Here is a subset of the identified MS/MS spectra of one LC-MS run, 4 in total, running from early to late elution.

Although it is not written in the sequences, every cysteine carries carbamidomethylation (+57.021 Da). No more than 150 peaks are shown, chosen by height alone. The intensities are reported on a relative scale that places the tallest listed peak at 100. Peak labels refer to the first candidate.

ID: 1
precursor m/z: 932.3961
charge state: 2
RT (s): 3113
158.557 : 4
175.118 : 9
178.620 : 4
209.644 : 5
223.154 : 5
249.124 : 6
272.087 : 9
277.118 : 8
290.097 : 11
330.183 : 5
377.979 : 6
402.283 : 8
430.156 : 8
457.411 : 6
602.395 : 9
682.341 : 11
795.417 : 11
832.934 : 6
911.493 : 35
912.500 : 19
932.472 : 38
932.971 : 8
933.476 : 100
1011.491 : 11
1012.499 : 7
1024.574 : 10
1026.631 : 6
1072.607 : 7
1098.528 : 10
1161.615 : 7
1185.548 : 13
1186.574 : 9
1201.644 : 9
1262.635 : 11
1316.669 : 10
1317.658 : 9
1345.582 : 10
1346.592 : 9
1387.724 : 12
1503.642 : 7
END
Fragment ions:
682.341,y6
795.417,y7 +I
1011.491,y9 +SE
1098.528,y10 +S
1185.548,y11 +S
1345.582,y12 +C
1503.642,y14 +SA
290.097,b3 +SSD
272.087,b3-H2O
430.156,b5-H2O
1012.499,y9 isotope
1346.592,y12 isotope
First choice: SSDASACSSSEISDSFVK - strong, 90%
Modifications: only the fixed ones | Intensity explained: 24% | Order not fixed by the main ion series: S1-D3, S5-A6, S10-E11, S13-K18

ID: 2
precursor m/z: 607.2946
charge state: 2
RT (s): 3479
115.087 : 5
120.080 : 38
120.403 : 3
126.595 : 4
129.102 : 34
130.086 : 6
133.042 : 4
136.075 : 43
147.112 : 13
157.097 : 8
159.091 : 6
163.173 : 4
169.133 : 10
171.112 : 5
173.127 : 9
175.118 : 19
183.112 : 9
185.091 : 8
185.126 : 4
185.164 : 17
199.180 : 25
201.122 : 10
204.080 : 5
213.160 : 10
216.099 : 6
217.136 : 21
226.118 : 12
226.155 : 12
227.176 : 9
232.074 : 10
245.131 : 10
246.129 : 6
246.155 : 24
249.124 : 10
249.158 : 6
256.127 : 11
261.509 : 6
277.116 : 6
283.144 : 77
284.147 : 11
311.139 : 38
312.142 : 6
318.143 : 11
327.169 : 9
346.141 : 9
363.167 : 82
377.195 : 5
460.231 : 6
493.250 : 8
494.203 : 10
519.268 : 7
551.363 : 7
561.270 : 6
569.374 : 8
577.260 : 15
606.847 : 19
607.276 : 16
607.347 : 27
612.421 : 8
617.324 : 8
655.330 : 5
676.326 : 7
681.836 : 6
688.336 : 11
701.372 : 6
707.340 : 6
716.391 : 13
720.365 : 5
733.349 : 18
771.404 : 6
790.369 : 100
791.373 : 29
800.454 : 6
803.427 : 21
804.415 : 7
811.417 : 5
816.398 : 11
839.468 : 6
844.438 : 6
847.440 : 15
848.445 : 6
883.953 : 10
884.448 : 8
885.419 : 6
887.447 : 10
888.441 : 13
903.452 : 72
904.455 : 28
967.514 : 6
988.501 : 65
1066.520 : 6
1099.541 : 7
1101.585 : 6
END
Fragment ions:
175.118,y1 +R
246.155,y2 +A
577.260,y5 +SED
676.326,y6 +V
733.349,y7 +G
790.369,y8 +G
903.452,y9 +I
1066.520,y10 +Y
311.139,b2 +FY
283.144,a2
120.080,Imm-F
136.075,Imm-Y
284.147,a2 isotope
312.142,b2 isotope
791.373,y8 isotope
904.455,y9 isotope
First choice: FYIGGVSEDAR - very strong, 99%
Modifications: none | Intensity explained: 39% | Order not fixed by the main ion series: S7-D9

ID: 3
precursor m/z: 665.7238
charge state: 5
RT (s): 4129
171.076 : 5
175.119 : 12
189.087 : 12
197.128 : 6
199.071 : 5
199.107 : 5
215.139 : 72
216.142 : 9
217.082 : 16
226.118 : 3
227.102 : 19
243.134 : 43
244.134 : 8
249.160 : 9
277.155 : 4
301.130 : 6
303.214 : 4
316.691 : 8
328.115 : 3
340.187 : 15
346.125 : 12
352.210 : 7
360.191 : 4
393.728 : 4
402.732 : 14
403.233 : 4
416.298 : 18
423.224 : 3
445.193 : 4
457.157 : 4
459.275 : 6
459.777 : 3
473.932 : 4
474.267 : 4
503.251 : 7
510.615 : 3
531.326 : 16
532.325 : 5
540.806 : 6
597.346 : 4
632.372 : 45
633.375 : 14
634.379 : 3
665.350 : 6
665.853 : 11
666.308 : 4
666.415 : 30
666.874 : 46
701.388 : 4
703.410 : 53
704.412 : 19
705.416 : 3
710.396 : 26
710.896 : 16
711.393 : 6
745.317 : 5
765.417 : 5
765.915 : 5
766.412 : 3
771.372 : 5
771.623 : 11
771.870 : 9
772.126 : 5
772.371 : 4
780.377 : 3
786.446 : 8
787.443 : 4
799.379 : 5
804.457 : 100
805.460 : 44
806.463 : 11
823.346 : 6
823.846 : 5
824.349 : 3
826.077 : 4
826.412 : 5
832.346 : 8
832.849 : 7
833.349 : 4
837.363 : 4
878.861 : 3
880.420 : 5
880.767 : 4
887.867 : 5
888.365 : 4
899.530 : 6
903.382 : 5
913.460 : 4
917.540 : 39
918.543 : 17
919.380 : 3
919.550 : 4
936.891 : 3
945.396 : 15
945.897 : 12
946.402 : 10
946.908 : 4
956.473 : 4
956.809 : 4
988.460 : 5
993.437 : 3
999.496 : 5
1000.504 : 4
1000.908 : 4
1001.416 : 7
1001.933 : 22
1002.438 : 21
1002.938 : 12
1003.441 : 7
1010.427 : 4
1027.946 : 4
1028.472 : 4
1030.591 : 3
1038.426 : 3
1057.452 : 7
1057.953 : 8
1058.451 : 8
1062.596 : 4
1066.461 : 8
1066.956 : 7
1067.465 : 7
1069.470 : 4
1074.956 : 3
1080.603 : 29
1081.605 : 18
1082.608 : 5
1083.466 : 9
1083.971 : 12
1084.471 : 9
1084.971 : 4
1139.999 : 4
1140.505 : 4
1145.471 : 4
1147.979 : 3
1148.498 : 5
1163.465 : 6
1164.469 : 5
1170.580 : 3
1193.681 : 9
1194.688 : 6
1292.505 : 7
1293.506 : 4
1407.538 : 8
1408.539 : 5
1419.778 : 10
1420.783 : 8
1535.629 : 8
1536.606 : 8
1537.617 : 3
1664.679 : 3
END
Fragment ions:
175.119,y1 +R
303.214,y2 +K
416.298,y3 +L
531.326,y4 +D
632.372,y5 +T
316.691,y5^2
703.410,y6 +A
352.210,y6^2
804.457,y7 +T
402.732,y7^2
917.540,y8 +L
459.275,y8^2
1080.603,y9 +Y
540.806,y9^2
1193.681,y10 +I
597.346,y10^2
1419.778,y12 +PE
710.396,y12^2
473.932,y12^3
243.134,b2 +IE
1001.933,b17^2
1066.461,b18^2 +E
786.446,y7-H2O
393.728,y7-H2O^2
899.530,y8-H2O
1062.596,y9-H2O
701.388,y12-H2O^2
765.417,y13-H2O^2
1057.452,b18-H2O^2
215.139,a2
189.087,int ES-CO
199.071,int ES-H2O
199.107,int PE-CO
217.082,int ES
226.118,int QP
227.102,int PE
249.160,int IY-CO
277.155,int IY
301.130,int YH
328.115,int ESE-H2O
340.187,int PEI
346.125,int ESE
445.193,int SEEV
503.251,int PEIY
216.142,a2 isotope
403.233,y7^2 isotope
459.777,y8^2 isotope
474.267,y12^3 isotope
532.325,y4 isotope
633.375,y5 isotope
634.379,y5 2nd isotope
704.412,y6 isotope
705.416,y6 2nd isotope
710.896,y12^2 isotope
711.393,y12^2 2nd isotope
765.915,y13-H2O^2 isotope
766.412,y13-H2O^2 2nd isotope
787.443,y7-H2O isotope
805.460,y7 isotope
806.463,y7 2nd isotope
918.543,y8 isotope
919.550,y8 2nd isotope
1002.438,b17^2 isotope
1002.938,b17^2 2nd isotope
1003.441,b17^2 3rd isotope
1057.953,b18-H2O^2 isotope
1058.451,b18-H2O^2 2nd isotope
1066.956,b18^2 isotope
1067.465,b18^2 2nd isotope
1081.605,y9 isotope
1082.608,y9 2nd isotope
1194.688,y10 isotope
1420.783,y12 isotope
First choice: IESEEVYHGTMEEDKQPEIYLTATDLKR - strong, 90%
Modifications: none | Intensity explained: 68% | Order not fixed by the main ion series: I1-E2, S3-Q16

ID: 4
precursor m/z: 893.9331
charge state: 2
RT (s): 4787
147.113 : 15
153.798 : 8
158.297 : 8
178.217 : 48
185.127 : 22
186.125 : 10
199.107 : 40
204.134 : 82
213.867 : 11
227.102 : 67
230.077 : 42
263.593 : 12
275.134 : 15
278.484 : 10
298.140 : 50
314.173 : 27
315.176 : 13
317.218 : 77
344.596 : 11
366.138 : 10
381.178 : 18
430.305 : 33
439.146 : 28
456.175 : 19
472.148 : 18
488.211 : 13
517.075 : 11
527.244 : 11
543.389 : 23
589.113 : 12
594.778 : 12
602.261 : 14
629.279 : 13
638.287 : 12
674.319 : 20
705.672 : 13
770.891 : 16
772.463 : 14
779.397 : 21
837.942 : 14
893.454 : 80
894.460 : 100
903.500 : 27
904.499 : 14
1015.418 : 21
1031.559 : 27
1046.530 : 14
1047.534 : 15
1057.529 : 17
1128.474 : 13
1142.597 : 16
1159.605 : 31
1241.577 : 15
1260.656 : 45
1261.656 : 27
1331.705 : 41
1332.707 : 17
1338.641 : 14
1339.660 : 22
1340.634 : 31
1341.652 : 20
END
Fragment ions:
147.113,y1 +K
204.134,y2 +G
317.218,y3 +I
430.305,y4 +I
543.389,y5 +L
772.463,y7 +ND
903.500,y8 +M
1031.559,y9 +Q
1159.605,y10 +Q
1260.656,y11 +T
1331.705,y12 +A
779.397,y14^2 +PE
230.077,b2 +DN
456.175,b4 +PE
1015.418,b9
186.125,y2-H2O
1142.597,y10-NH3
770.891,y14-NH3^2
439.146,b4-NH3
199.107,int PE-CO
227.102,int PE
298.140,int PEA
527.244,int PEATQ
904.499,y8 isotope
1261.656,y11 isotope
1332.707,y12 isotope
First choice: DNPEATQQMNDLIIGK - very strong, 99%
Modifications: none | Intensity explained: 54% | Order not fixed by the main ion series: D1-N2, P3-E4, N10-D11

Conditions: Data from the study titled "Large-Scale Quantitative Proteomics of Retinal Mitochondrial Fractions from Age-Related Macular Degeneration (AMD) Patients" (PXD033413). Sampled organism(s): Homo sapiens. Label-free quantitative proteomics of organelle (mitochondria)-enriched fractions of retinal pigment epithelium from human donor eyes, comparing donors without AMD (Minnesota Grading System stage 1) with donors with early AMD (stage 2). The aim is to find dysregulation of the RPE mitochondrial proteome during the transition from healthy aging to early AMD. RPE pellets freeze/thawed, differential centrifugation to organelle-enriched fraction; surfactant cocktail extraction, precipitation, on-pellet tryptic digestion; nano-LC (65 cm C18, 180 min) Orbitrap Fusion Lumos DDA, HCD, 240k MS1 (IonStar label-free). Experimental condition: material: retinal pigment epithelium, organelle-enriched fraction; clinical group: early AMD (Minnesota Grading System stage 2). Proteolysis was carried out with trypsin. Which instrument? Orbitrap Fusion Lumos.